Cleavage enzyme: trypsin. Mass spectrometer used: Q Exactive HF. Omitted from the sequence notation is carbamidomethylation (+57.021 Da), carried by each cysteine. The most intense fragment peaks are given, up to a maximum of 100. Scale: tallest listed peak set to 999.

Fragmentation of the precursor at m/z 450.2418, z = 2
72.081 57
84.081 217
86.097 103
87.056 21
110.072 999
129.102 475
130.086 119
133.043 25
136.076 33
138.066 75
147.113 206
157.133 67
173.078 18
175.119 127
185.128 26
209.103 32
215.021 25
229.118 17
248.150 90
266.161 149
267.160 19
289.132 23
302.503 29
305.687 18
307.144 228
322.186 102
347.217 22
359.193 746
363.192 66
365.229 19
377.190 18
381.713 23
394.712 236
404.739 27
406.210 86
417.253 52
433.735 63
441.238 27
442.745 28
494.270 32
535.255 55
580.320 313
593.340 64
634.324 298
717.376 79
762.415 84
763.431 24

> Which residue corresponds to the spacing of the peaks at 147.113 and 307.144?
gap=160.031; residue=cysteine (C) with carbamidomethylation; residue mass=160.031

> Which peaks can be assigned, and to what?
147.113: y1 +K, 307.144: y2 +C, 406.210: y3 +V, 535.255: y4 +E, 634.324: y5 +V, 762.415: y6 +K, 381.713: y6²⁺, 266.161: b2 +HK, 365.229: b3 +V, 494.270: b4 +E, 593.340: b5 +V, 377.190: b6²⁺ +C, 129.102: y1-H2O, 130.086: y1-NH3, 289.132: y2-H2O, 248.150: b2-H2O, 347.217: b3-H2O, 441.238: prec-H2O²⁺, 229.118: internal VE, 72.081: V immonium, 84.081: K-NH3 immonium, 110.072: H immonium, 133.043: C(cam) immonium

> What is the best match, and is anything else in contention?
HKVEVCK, probability 0.99

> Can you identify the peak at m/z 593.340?
The m/z 593.340 peak is b5, meaning the first 5 residues (HKVEV), charge 1+.

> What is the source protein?
Obscurin (A0A7M7QAM3), residues 2906 to 2912 (not unique: other genes encoding it, 7).

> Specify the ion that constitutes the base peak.
m/z 110.072 is due to H immonium, that is, the immonium ion of histidine.

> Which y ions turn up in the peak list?
y1, y2, y3, y4, y5 and y6.